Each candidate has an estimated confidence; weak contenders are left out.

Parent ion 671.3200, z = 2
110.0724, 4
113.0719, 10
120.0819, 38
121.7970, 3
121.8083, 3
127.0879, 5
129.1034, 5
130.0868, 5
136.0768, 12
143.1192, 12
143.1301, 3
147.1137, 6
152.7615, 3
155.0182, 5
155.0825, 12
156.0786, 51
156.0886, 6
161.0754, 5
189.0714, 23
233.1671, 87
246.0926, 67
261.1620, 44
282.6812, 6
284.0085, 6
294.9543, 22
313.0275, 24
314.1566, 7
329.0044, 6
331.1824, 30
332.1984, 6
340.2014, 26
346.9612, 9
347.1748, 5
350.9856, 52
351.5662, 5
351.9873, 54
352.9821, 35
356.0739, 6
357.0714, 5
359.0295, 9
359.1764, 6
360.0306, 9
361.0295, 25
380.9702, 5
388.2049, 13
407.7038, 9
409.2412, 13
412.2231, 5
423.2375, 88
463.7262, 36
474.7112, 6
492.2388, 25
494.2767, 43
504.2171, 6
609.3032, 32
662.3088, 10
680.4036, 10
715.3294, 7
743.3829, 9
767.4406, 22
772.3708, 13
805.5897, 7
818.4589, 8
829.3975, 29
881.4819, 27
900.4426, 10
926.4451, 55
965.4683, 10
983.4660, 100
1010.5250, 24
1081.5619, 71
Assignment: GMGLGPGYDAPGLH
Estimated probability: 99%
Modified residues: none; Error: +5.3 ppm; Matched intensity: 46%; Backbone bonds with an ion: 10 of 13; Source protein: CREB-regulated transcription coactivator 2 (CRTC2, Q53ET0); Protein's organism: Homo sapiens; Observed mass: 1340.625 Da; Residues whose order the peaks leave open: G1-M2, P11-L13
Fragment annotation: 110.0724: H immonium | 127.0879: int GP-CO | 136.0768: Y immonium | 155.0825: int GP | 156.0786: y1 | 161.0754: a2 | 189.0714: b2 | 246.0926: b3 | 331.1824: a4 | 359.1764: b4 | 423.2375: y4 | 463.7262: y9++ | 492.2388: y10++ | 494.2767: y5 | 504.2171: int PGYDA | 609.3032: y6 | 662.3088: p-H2O++ | 715.3294: b8-H2O | 772.3708: y7 | 829.3975: y8 | 926.4451: y9 | 965.4683: y10-H2O | 983.4660: y10

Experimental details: The sample was taken from Homo sapiens. Precursor fragmentation: HCD.